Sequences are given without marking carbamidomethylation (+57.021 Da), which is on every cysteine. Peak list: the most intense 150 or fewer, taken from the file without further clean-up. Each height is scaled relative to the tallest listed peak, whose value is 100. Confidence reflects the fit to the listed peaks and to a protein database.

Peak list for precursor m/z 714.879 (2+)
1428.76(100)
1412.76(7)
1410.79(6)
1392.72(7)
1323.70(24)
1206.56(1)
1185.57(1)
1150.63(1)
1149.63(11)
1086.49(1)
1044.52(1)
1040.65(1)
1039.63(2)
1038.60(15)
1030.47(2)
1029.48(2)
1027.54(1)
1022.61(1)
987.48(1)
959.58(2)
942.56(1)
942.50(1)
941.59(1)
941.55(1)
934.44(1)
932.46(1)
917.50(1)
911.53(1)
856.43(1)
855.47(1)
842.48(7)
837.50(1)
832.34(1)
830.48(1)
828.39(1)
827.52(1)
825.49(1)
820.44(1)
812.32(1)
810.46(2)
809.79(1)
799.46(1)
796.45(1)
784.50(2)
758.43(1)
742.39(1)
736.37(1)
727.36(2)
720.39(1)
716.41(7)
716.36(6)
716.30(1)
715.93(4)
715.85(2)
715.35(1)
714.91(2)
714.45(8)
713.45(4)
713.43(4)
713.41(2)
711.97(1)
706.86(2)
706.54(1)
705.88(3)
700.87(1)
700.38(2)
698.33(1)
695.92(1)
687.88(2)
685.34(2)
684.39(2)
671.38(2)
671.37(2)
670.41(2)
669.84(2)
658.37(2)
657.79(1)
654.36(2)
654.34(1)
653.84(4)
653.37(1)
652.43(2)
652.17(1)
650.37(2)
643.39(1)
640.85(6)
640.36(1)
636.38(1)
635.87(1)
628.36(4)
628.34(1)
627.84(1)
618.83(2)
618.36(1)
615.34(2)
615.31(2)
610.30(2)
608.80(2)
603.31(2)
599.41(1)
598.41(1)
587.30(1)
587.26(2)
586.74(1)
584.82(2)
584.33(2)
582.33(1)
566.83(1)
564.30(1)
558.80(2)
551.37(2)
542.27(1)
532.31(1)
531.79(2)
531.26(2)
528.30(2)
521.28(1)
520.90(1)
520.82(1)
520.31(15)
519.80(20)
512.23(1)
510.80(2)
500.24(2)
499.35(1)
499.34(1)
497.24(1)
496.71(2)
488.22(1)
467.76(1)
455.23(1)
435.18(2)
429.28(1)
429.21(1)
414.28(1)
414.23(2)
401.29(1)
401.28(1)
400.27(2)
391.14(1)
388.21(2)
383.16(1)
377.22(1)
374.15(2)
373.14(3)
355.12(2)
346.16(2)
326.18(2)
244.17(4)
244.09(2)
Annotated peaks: 244.17 y2 +PK, 400.27 y3 +R, 499.34 y4 +V, 598.41 y5 +V, 842.48 y7 +ED, 941.55 y8 +V, 1038.60 y9 +P, 519.80 y9^2+, 584.33 y10^2+ +E, 627.84 y11^2+ +S, 671.37 y12^2+ +S, 391.14 b4, 587.26 b6 +PV, 1029.48 b10, 1185.57 b11 +R, 510.80 y9-H2O^2+, 1149.63 y10-H2O, 618.83 y11-H2O^2+, 1323.70 y12-H2O, 244.09 b3-H2O, 373.14 b4-H2O, 705.88 parent-H2O^2+, 374.15 b4-H2O M+1, 628.34 y11^2+ M+1, 1150.63 y10-H2O M+1
Proposed sequence: SSSEPVEDVVRPK (0.90)
Observed mass: 1427.743 Da | Order not shown by the fragments: E7-D8, P12-K13

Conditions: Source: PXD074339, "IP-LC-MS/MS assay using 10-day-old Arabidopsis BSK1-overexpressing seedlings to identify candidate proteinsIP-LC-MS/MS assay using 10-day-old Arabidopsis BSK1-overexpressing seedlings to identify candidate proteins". The analysed material came from Arabidopsis thaliana. The study seeks proteins that interact with the kinase BSK1 in Arabidopsis. Experimental condition: material: seedlings; time: 10 days; extract: anti-GFP immunoprecipitation. Digestion enzyme: trypsin. Spectra were recorded on timsTOF Pro using CID fragmentation.